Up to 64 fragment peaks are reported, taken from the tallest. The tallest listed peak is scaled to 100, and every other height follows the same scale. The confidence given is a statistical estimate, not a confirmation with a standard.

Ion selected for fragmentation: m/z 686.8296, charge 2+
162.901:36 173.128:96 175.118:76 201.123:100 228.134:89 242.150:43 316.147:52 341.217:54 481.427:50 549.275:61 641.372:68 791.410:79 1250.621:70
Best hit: SLDEHELTLC(+57.02)R (almost certain, 99%)
Mods: carbamidomethylation on C10
Theoretical neutral mass: 1371.6453 Da
Intensity explained: 53%
Source protein: NAD(P)H dehydrogenase (quinone) (PA0949, Q9I509)
Residues: 173-183
Organism: Pseudomonas aeruginosa
Measured neutral mass: 1371.645 Da
Assignments:
162.901 36 ?
173.128 96 a2
175.118 76 y1
201.123 100 b2
228.134 89 ?
242.150 43 ?
316.147 52 b3
341.217 54 ?
481.427 50 ?
549.275 61 y4
641.372 68 ?
791.410 79 y6
1250.621 70 ?

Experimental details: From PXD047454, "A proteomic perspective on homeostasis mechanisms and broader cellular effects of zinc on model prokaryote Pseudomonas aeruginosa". The sample was taken from Pseudomonas aeruginosa PAO1. The sample: material: cells; medium: M9 minimal medium; time: 16 h (mid-log phase). The protease here was trypsin. Data acquired on Q Exactive.